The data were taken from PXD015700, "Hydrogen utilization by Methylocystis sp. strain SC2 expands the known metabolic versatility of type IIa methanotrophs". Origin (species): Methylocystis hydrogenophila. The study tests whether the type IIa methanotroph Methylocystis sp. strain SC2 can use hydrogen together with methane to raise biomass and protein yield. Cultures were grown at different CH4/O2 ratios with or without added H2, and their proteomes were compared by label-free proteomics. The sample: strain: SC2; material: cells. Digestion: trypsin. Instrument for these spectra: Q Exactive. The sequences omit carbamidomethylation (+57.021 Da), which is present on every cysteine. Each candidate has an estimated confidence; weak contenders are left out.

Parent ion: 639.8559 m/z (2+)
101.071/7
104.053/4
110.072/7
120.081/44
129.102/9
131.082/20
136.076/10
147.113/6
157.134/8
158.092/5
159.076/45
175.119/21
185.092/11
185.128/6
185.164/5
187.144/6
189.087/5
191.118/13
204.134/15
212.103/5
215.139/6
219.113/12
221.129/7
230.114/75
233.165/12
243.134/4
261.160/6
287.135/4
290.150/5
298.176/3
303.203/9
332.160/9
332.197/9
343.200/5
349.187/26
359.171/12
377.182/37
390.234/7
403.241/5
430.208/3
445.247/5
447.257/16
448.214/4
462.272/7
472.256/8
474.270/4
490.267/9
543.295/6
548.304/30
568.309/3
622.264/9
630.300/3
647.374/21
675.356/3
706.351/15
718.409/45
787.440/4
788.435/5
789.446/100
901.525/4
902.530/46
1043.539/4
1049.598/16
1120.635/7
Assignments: y1 +K = 147.11, y2 +G = 204.13, y3 +V = 303.20, y4 +S = 390.23, y5 +G = 447.26, y6 +T = 548.30, y7 +V = 647.37, y8 +A = 718.41, y9 +A = 789.45, y10 +I = 902.53, y11 +F = 1049.60, y12 +A = 1120.64, b2 +SA = 159.08, b3 +A = 230.11, b4 +F = 377.18, b5 +I = 490.27, y1-18 = 129.10, b3-18 = 212.10, b4-18 = 359.17, b5-18 = 472.26, b6-18 = 543.30, a2 = 131.08, a4 = 349.19, a5 = 462.27, internal IA-28 = 157.13, internal IA = 185.13, internal AF-28 = 191.12, internal AF = 219.11, internal FI-28 = 233.17, internal FI = 261.16, internal AAF = 290.15, internal AFI = 332.20, internal AAVT = 343.20, immonium F = 120.08
First choice: SAAFIAAVTGSVGK (99%)
Modifications: none
Formula: C57H95N15O18
Theoretical neutral mass: 1277.6980 Da
Error: -0.6 ppm
Protein match: UDP-N-acetylmuramoyl-tripeptide--D-alanyl-D-alanine ligase (murF, A0ABX6EK33)
Order taken from the database: S1-A2